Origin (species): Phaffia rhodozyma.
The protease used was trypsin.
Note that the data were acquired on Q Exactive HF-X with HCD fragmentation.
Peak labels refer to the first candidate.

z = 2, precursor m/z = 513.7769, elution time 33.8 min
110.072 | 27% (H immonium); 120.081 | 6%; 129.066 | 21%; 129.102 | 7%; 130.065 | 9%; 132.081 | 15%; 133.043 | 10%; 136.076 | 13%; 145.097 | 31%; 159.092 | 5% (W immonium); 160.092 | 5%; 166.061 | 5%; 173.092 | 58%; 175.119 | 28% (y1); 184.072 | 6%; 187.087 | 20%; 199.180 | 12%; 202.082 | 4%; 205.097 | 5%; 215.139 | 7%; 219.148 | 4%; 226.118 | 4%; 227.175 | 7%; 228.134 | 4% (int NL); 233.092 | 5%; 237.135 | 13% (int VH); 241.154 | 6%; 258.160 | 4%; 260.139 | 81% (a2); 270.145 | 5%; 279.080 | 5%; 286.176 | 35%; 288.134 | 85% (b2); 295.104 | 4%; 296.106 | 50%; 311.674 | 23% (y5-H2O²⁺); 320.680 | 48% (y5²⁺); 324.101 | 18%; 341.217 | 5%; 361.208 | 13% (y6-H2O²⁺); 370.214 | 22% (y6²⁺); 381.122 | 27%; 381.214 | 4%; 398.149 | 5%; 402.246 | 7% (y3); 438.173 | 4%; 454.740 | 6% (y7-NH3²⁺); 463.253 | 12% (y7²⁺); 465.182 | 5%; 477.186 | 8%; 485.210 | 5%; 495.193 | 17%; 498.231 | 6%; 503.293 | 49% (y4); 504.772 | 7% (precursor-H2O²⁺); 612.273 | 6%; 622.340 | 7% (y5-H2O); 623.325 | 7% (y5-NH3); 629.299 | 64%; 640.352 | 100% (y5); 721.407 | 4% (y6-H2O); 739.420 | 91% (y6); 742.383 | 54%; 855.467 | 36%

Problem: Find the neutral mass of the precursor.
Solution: From (m/z − 1.00728) × 2 we get 1025.539 Da.

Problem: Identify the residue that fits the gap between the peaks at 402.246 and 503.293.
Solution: The spacing of 101.047 matches threonine (T), whose residue mass is 101.048.

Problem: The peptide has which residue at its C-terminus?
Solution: Arginine, written R.

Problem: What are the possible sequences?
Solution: TWVHTNLR
Confidence: confident

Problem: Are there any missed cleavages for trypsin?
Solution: No, none.